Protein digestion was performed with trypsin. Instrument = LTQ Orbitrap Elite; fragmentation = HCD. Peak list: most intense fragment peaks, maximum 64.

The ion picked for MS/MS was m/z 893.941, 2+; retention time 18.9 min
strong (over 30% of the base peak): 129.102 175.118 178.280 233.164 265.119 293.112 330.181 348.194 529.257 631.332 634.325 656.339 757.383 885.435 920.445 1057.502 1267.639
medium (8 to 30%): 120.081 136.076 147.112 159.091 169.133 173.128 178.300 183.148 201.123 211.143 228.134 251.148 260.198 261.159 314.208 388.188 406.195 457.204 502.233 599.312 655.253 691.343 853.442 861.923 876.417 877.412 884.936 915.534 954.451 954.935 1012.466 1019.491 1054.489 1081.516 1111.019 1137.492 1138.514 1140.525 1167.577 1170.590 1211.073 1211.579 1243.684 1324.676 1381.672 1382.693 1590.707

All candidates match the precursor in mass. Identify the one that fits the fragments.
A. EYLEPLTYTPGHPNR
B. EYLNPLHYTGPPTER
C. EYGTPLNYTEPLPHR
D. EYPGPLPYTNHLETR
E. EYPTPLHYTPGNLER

Result: B, EYLNPLHYTGPPTER.

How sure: 99%
Identified fragments:
136.076 imm Y
175.118 y(1)
183.148 internal-PL-CO
211.143 internal-PL
228.134 internal-LN
251.148 internal-LH
265.119 a(2)
293.112 b(2)
388.188 b(3)-H2O
406.195 b(3)
502.233 b(4)-H2O
529.257 y(9)^2
599.312 y(5)
634.325 y(11)^2
656.339 y(6)
691.343 y(12)^2
757.383 y(7)
884.936 prec-H2O^2
885.435 prec-NH3^2
920.445 y(8)
1057.502 y(9)
1170.590 y(10)
1267.639 y(11)
1381.672 y(12)